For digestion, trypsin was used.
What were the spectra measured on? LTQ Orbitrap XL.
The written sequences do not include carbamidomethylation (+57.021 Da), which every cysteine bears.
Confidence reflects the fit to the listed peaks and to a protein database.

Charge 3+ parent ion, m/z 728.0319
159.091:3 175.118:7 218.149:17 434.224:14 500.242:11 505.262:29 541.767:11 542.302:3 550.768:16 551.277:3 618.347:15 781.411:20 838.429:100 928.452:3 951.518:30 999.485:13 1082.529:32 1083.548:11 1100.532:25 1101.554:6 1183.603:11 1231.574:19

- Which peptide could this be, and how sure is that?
  GAGMIRPNMATMLGYIATDAK [99%]

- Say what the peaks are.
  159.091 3 unknown
175.118 7 unknown
218.149 17 y2
434.224 14 y4
500.242 11 b10(2+)
505.262 29 y5
541.767 11 b11-H2O(2+)
542.302 3 unknown
550.768 16 b11(2+)
551.277 3 unknown
618.347 15 y6
781.411 20 y7
838.429 100 y8
928.452 3 b9
951.518 30 y9
999.485 13 b10
1082.529 32 b11-H2O
1083.548 11 unknown
1100.532 25 b11
1101.554 6 unknown
1183.603 11 y11
1231.574 19 b12

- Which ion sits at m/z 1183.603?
  m/z 1183.603 is due to y11, that is, the last 11 residues (TMLGYIATDAK), charge 1+.